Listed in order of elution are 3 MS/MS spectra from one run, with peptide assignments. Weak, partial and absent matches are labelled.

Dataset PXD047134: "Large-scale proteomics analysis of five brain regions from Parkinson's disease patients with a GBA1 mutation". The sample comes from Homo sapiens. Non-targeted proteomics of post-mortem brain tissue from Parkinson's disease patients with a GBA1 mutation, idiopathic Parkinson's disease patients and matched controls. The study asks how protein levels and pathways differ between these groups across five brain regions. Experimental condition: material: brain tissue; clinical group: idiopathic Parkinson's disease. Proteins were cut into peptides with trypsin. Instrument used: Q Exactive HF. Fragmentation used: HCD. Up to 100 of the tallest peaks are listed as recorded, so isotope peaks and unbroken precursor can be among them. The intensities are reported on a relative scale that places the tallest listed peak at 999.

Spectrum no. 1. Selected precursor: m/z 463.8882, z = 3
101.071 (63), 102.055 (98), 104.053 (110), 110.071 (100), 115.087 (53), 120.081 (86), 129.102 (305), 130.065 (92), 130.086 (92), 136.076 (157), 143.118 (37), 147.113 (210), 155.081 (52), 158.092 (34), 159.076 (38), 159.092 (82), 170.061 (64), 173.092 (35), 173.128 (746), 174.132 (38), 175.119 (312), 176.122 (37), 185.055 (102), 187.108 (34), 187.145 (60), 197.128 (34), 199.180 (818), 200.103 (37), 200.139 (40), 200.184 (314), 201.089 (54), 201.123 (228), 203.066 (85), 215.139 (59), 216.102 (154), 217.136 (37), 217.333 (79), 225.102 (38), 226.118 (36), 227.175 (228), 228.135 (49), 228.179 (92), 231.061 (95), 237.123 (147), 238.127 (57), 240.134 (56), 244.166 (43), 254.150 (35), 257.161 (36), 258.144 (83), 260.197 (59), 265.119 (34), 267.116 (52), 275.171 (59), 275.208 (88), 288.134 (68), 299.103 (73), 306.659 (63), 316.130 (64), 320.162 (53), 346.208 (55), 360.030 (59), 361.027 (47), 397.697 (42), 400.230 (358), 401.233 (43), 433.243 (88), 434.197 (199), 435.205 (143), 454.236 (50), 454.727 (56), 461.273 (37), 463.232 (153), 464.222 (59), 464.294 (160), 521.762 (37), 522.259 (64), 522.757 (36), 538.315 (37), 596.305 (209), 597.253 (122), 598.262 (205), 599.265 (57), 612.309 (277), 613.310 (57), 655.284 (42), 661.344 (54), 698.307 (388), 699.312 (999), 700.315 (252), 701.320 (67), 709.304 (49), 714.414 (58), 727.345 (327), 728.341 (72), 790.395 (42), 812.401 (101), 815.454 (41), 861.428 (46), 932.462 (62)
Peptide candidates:
  DDVQAAEAEAN[+0.9840]KK, probable
Share of listed intensity explained: 12%
Bonds covered: 7 of 12
Protein: Neuromodulin (GAP43, P17677)
Protein's organism: Homo sapiens
Assignments:
  101.071 immonium Q
  102.055 immonium E
  129.102 y1-H2O
  130.086 y1-NH3
  147.113 y1
  187.108 y3-NH3^2
  203.066 a2
  231.061 b2
  275.208 y2
  461.273 y4
  521.762 y10-H2O^2
  522.259 y10-NH3^2
  522.757 y10-NH3^2 13C
  790.395 y7
  861.428 y8
  932.462 y9

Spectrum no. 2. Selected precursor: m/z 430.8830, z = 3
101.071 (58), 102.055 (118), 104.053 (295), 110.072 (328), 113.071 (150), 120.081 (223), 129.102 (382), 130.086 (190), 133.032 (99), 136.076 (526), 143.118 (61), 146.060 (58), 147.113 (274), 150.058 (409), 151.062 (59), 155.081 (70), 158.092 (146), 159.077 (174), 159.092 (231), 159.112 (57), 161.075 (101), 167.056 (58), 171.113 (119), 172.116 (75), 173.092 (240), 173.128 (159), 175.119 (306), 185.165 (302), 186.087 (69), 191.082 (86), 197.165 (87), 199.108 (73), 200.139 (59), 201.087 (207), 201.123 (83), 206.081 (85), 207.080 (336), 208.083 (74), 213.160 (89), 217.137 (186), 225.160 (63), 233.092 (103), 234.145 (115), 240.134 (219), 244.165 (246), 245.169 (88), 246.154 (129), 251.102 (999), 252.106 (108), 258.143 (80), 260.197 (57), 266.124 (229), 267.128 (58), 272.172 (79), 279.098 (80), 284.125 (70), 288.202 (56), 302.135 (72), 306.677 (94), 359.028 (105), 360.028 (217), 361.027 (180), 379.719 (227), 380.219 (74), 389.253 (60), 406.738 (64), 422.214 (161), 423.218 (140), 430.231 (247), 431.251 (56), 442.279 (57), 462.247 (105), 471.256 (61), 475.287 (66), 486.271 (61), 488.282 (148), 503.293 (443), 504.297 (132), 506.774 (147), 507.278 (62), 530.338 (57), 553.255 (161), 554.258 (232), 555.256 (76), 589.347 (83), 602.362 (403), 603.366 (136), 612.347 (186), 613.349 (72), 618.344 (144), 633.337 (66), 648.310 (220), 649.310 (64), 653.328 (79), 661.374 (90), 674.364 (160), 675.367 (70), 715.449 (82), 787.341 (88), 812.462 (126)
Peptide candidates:
  DYAETVHQLSK, probable
Share of listed intensity explained: 29%
Bonds covered: 7 of 10
Protein: Spectrin beta chain, non-erythrocytic 1 (SPTBN1, Q01082)
Protein's organism: Homo sapiens
Assignments:
  101.071 immonium Q
  102.055 immonium E
  110.072 immonium H
  129.102 y1-H2O
  130.086 y1-NH3
  136.076 immonium Y
  147.113 y1
  234.145 y2
  251.102 a2
  252.106 a2 13C
  279.098 b2
  284.125 int(AET-H2O)
  302.135 int(AET)
  306.677 y5^2
  406.738 y7^2
  462.247 y8-H2O^2
  471.256 y8^2
  475.287 y4
  506.774 y9^2
  507.278 y9^2 13C
  612.347 y5
  613.349 y5 13C
  812.462 y7

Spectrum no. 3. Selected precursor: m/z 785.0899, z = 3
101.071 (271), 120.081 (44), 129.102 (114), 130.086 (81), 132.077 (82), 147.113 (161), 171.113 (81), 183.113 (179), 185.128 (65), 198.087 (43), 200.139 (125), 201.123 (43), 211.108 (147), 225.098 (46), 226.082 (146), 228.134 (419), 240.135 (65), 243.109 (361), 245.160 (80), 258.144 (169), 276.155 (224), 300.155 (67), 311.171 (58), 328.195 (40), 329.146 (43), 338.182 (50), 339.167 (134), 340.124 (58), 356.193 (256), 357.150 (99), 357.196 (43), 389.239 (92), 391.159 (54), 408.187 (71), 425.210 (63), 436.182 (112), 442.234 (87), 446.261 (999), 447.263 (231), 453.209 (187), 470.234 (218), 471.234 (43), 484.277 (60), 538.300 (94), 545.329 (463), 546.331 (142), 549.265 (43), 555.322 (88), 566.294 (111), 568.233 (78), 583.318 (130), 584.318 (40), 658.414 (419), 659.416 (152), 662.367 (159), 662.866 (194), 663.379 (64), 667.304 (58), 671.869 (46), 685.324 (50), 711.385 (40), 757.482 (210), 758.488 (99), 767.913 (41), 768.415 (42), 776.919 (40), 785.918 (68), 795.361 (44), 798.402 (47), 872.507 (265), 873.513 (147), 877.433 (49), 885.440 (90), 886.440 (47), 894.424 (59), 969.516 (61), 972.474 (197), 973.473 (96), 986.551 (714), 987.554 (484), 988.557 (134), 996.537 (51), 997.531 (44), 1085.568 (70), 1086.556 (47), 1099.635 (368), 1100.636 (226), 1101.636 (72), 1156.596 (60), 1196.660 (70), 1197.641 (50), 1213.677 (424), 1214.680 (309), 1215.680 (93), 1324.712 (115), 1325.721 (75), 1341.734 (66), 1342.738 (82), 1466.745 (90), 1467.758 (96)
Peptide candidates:
  INLREVELDPDIQLEDIAEK at M+1, unlikely
Assignments:
  101.071 immonium Q
  129.102 y1-H2O
  130.086 y1-NH3
  147.113 y1
  200.139 a2
  211.108 b2-NH3
  228.134 b2
  258.144 y2-H2O
  276.155 y2
  484.277 b8^2